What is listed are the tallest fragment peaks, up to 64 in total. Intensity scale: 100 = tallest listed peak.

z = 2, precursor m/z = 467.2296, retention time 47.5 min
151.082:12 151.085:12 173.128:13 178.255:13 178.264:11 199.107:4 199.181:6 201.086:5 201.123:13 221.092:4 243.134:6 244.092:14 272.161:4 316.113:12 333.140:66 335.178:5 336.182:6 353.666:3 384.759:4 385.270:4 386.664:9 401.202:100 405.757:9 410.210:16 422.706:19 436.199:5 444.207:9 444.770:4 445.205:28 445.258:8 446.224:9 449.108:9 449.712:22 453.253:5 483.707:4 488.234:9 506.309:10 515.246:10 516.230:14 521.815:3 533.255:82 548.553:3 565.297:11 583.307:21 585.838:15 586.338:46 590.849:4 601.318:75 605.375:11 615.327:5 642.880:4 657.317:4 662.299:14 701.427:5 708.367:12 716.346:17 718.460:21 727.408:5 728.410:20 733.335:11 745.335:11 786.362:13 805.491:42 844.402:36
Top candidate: SLAESLDQA
Reliability: 99%
Modifications: none; Error: -0.5 ppm; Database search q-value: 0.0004; Precursor neutral mass: 932.445 Da; Residues the ladder does not order: S1-L2
Peak assignments:
173.13	a2
201.09	y2-NH3
201.12	b2
244.09	internal DQ
272.16	b3
316.11	y3-NH3
333.14	y3
401.20	b4
444.21	internal SLDQ
446.22	y4
488.23	b5
515.25	y5-H2O
516.23	y5-NH3
533.26	y5
583.31	b6-H2O
601.32	b6
662.30	y6
716.35	b7
733.34	y7
844.40	b8

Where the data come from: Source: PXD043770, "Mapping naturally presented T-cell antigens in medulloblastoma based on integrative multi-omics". The biological material was derived from Homo sapiens. The sample: material: brain tumor tissue; clinical group: medulloblastoma; extract: HLA class I immunoprecipitation (W6/32). No protease was added before measurement. Spectra were recorded on Orbitrap Fusion Lumos using CID fragmentation.